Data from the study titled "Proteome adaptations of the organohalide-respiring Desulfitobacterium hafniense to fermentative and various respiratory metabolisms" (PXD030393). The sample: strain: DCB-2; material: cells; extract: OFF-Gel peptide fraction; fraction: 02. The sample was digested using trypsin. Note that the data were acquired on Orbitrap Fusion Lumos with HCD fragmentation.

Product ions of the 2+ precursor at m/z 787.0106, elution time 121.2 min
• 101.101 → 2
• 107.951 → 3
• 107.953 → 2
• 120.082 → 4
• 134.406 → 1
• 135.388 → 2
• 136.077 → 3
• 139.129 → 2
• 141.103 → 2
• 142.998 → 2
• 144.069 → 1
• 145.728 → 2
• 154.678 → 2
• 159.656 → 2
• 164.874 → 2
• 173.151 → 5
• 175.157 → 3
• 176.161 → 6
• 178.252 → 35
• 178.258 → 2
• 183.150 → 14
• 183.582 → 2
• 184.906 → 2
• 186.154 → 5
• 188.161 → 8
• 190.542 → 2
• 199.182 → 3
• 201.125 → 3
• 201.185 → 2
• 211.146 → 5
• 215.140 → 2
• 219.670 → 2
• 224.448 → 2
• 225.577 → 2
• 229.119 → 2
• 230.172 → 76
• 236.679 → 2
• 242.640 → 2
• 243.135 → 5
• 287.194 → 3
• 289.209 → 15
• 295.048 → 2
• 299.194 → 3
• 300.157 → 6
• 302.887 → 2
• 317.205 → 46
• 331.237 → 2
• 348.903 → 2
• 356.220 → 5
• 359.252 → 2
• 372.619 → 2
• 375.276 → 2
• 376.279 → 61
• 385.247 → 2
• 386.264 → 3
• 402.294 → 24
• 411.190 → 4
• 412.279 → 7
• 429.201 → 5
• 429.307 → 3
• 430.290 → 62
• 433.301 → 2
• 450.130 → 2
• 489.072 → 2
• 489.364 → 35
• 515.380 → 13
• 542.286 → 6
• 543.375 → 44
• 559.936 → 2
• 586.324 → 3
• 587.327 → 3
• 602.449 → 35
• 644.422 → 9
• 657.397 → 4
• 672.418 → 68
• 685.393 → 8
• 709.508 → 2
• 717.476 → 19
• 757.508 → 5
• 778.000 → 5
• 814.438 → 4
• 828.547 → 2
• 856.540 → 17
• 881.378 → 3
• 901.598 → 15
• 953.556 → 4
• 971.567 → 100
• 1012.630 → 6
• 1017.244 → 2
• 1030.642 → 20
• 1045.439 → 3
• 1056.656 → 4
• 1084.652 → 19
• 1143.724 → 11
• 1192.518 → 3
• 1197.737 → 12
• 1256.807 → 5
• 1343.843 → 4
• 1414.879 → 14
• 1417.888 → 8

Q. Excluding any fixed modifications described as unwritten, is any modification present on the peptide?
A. Reportable modification: yes; a TMT 6/10/11-plex tag on the N-terminus and a TMT 6/10/11-plex tag on K10.

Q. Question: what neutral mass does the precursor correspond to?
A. 1572.007 Da. Working: subtract the proton mass 1.00728 from the m/z, then multiply by 2.

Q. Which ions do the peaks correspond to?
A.
201.125	internal-DI-CO
215.140	internal-IE-CO
229.119	internal-DI
230.172	cleaved tag
243.135	internal-IE
289.209	a1
300.157	internal-LAD
317.205	b1
356.220	internal-LIE
359.252	y1-NH3
376.279	y1
402.294	a2
412.279	b2-H2O
429.201	internal-ELAD
430.290	b2
489.364	y2
515.380	a3
543.375	b3
602.449	y3
644.422	a4
672.418	b4
717.476	y4
778.000	precursor-H2O++
828.547	a6
856.540	b6
901.598	y6
953.556	b7-H2O
971.567	b7
1012.630	y7-H2O
1030.642	y7
1056.656	a8
1084.652	b8
1143.724	y8
1197.737	b9
1256.807	y9

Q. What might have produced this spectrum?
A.
#1 (+229.16)-SLIELADIIK(+229.16) (secure)

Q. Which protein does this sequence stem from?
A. Diguanylate phosphodiesterase (Dhaf_3594, B8FQS4), residues 126 to 135.